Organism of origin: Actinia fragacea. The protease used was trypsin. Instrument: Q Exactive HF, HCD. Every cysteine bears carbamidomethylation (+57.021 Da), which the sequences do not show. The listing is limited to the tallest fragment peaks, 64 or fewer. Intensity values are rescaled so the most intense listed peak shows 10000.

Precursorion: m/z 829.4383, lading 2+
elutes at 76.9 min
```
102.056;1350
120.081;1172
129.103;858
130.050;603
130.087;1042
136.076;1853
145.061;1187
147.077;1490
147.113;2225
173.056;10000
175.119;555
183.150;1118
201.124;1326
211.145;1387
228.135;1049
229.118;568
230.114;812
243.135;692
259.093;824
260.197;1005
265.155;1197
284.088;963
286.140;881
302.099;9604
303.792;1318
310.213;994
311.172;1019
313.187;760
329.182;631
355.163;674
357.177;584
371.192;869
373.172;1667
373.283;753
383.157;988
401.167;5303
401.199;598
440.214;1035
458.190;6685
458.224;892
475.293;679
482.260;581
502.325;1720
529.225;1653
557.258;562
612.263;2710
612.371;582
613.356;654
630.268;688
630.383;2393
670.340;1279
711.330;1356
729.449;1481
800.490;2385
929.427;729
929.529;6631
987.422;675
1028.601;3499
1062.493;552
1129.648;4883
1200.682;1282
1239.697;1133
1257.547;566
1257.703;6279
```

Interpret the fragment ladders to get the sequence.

The precursor at m/z 829.4383, charge 2+, has a neutral mass of 1656.862 Da.

From the C-terminus, the y series, with water plus one proton (19.018) as its origin:
y1 147.113: +128.095 = K
y2 260.197: +113.084 = L/I
y3 373.283: +113.086 = L/I
y4 502.325: +129.042 = E
y5 630.383: +128.058 = Q
y6 729.449: +99.066 = V
y7 800.490: +71.041 = A
y8 929.529: +129.039 = E
y9 1028.601: +99.072 = V
y10 1129.648: +101.047 = T
y11 1200.682: +71.034 = A
y12 1257.703: +57.021 = G
Mass difference, last y ion to MH+: 400.17 = a gap (residues unknown)

Start at 1.007 (a proton) and follow the b series from the N-terminus:
b ion 173.056: +172.049 = possibly D + G
b ion 302.099: +129.043 = E
b ion 401.167: +99.068 = V
b ion 458.190: +57.023 = G
b ion 529.225: +71.035 = A
b ion 630.268: +101.043 = T
b ion 929.427: +299.159 = possibly L/I + W

So far the sequence reads [gap 172.049]EVGATVEAVQELLK, with masses in place of the unread parts. Each L may be isoleucine.

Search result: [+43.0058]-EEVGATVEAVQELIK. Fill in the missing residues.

[+43.0058]-E weighs 172.048, for the gap of 172.049.
The whole peptide comes to 1656.857 Da, against 1656.862 measured.

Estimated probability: 90%
Interpreted peaks: 102.06 is imm. E, 129.10 is y1-H2O, 130.09 is y1-NH3, 145.06 is a1, 147.11 is y1, 173.06 is b1, 201.12 is internal TV, 228.14 is internal VQ, 229.12 is internal EV, 230.11 is internal GAT, 243.14 is internal EL, 260.20 is y2, 284.09 is b2-H2O, 286.14 is internal EVG, 302.10 is b2, 329.18 is internal VGAT, 357.18 is internal VQE, 371.19 is internal QEL, 373.17 is a3, 373.28 is y3, 383.16 is b3-H2O, 401.17 is b3, 458.19 is b4, 502.33 is y4, 529.23 is b5, 612.26 is b6-H2O, 612.37 is y5-H2O, 613.36 is y5-NH3, 630.27 is b6, 630.38 is y5, 711.33 is b7-H2O, 729.45 is y6, 800.49 is y7, 929.43 is b9, 929.53 is y8, 1028.60 is y9, 1129.65 is y10, 1200.68 is y11, 1239.70 is y12-H2O, 1257.70 is y12